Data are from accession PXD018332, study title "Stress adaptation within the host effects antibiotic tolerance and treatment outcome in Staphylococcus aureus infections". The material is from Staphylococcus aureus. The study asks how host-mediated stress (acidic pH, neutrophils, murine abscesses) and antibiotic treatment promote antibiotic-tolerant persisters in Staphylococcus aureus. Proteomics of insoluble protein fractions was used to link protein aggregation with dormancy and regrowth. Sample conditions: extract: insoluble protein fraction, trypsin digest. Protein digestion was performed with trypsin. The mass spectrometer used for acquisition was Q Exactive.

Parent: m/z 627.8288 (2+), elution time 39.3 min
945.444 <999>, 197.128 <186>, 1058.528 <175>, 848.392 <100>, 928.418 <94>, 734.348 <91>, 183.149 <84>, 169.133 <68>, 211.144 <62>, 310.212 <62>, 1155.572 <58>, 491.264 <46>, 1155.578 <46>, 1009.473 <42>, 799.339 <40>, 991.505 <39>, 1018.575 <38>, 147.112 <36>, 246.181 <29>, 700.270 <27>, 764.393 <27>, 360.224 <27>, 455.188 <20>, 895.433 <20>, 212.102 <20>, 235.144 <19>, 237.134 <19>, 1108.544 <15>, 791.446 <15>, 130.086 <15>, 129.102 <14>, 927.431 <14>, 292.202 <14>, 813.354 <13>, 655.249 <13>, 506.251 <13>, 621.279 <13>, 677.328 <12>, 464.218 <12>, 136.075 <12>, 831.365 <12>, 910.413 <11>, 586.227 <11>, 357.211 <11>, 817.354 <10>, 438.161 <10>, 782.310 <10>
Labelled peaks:
- y1, 147.112
- y2, 246.181
- y3, 360.224
- y4, 491.264
- y6, 677.328
- y7, 734.348
- y8, 848.392
- y9, 945.444
- y10, 1058.528
- y11, 1155.578
- b2, 197.128
- b3, 310.212
- b8, 764.393
- b9, 895.433
- b10, 1009.473
- b11, 1108.544
- y1-18, 129.102
- y1-17, 130.086
- y8-17, 831.365
- y9-18, 927.431
- y9-17, 928.418
- y9-18^2+, 464.218
- b3-18, 292.202
- a2, 169.133
- int(PL-28), 183.149
- int(PL), 211.144
- int(PN), 212.102
- int(PNGGE), 455.188
- int(PNGGEM), 586.227
Match: VPLPNGGEMNVK (confidence 99%)
Formula: C54H91N15O17S; Precursor error: -0.6 ppm; Cleavages seen: 10 of 11; Precursor neutral mass: 1253.643 Da; Order not shown by the fragments: G7-E8